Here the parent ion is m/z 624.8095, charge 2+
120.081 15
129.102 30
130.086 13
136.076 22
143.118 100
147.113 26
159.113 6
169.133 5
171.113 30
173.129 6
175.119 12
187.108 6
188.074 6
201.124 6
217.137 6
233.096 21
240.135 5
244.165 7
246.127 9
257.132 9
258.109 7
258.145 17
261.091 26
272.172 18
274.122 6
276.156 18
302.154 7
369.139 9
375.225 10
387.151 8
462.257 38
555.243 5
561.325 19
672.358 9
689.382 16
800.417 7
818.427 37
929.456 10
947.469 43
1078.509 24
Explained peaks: [(147.113, "y1 +K"), (276.156, "y2 +E"), (375.225, "y3 +V"), (462.257, "y4 +S"), (561.325, "y5 +V"), (689.382, "y6 +Q"), (818.427, "y7 +E"), (947.469, "y8 +E"), (1078.509, "y9 +M"), (171.113, "b2 +GL"), (302.154, "b3 +M"), (129.102, "y1-18"), (130.086, "y1-17"), (258.145, "y2-18"), (672.358, "y6-17"), (800.417, "y7-18"), (929.456, "y8-18"), (143.118, "a2"), (159.113, "VS-28 internal"), (187.108, "VS internal"), (233.096, "ME-28 internal"), (258.109, "EQ internal"), (261.091, "ME internal"), (369.139, "EEQ-18 internal"), (387.151, "EEQ internal")]
Leading candidate: GLMEEQVSVEK
Posterior probability: 0.99
Theoretical neutral mass: 1247.6068 Da
Precursor error: -1.8 ppm
Intensity explained: 79%
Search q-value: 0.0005
Neutral mass: 1247.604 Da
Order taken from the database: G1-L2

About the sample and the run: Protein cleavage by trypsin. Precursors were fragmented using HCD; instrument: Q Exactive HF.